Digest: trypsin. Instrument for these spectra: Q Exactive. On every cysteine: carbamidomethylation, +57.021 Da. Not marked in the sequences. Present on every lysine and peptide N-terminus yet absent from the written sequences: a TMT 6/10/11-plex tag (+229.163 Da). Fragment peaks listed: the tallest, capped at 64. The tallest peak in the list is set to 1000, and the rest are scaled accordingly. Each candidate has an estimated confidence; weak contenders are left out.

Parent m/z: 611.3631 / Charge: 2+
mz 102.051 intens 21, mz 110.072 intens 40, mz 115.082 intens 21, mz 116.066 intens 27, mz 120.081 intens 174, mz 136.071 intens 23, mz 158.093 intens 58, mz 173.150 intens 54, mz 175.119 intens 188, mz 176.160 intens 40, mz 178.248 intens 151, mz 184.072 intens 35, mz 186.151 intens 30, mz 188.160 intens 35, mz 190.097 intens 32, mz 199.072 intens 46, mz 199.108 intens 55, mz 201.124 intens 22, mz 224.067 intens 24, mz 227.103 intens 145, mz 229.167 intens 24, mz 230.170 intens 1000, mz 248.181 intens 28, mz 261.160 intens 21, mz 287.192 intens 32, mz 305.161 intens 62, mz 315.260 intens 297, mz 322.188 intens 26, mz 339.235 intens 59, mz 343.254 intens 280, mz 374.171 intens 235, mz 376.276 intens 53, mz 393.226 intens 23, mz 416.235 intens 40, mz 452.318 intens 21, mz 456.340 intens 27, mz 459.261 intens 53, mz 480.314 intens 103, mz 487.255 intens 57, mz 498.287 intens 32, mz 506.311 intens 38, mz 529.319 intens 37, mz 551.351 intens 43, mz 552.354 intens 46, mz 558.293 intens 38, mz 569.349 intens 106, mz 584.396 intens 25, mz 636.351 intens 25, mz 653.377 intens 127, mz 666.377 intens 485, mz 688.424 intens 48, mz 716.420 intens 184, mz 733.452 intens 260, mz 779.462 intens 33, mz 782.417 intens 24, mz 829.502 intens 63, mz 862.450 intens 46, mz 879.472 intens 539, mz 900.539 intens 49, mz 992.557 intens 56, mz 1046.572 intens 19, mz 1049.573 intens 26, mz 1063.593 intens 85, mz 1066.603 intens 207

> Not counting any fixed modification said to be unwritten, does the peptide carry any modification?
No, nothing to report.

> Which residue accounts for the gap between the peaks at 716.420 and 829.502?
The match is leucine or isoleucine (L/I): gap 113.082, residue mass 113.084.

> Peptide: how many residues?
The peptide is 8 residues long.

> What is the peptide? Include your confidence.
IPEFIAFR
Probability: 0.99
Other candidates: none found

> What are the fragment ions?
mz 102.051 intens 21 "?", mz 110.072 intens 40 "?", mz 115.082 intens 21 "?", mz 116.066 intens 27 "?", mz 120.081 intens 174 "immonium F", mz 136.071 intens 23 "?", mz 158.093 intens 58 "y1-NH3+", mz 173.150 intens 54 "?", mz 175.119 intens 188 "y1+", mz 176.160 intens 40 "?", mz 178.248 intens 151 "?", mz 184.072 intens 35 "?", mz 186.151 intens 30 "?", mz 188.160 intens 35 "?", mz 190.097 intens 32 "?", mz 199.072 intens 46 "?", mz 199.108 intens 55 "?", mz 201.124 intens 22 "?", mz 224.067 intens 24 "?", mz 227.103 intens 145 "?", mz 229.167 intens 24 "?", mz 230.170 intens 1000 "tag ion", mz 248.181 intens 28 "?", mz 261.160 intens 21 "?", mz 287.192 intens 32 "?", mz 305.161 intens 62 "y2-NH3+", mz 315.260 intens 297 "a1+", mz 322.188 intens 26 "y2+", mz 339.235 intens 59 "?", mz 343.254 intens 280 "b1+", mz 374.171 intens 235 "internal PEF", mz 376.276 intens 53 "?", mz 393.226 intens 23 "y3+", mz 416.235 intens 40 "?", mz 452.318 intens 21 "?", mz 456.340 intens 27 "?", mz 459.261 intens 53 "?", mz 480.314 intens 103 "?", mz 487.255 intens 57 "internal PEFI", mz 498.287 intens 32 "?", mz 506.311 intens 38 "y4+", mz 529.319 intens 37 "?", mz 551.351 intens 43 "?", mz 552.354 intens 46 "?", mz 558.293 intens 38 "internal PEFIA", mz 569.349 intens 106 "b3+", mz 584.396 intens 25 "?", mz 636.351 intens 25 "y5-NH3+", mz 653.377 intens 127 "y5+", mz 666.377 intens 485 "?", mz 688.424 intens 48 "a4+", mz 716.420 intens 184 "b4+", mz 733.452 intens 260 "?", mz 779.462 intens 33 "?", mz 782.417 intens 24 "y6+", mz 829.502 intens 63 "b5+", mz 862.450 intens 46 "y7-NH3+", mz 879.472 intens 539 "y7+", mz 900.539 intens 49 "b6+", mz 992.557 intens 56 "?", mz 1046.572 intens 19 "?", mz 1049.573 intens 26 "?", mz 1063.593 intens 85 "?", mz 1066.603 intens 207 "?"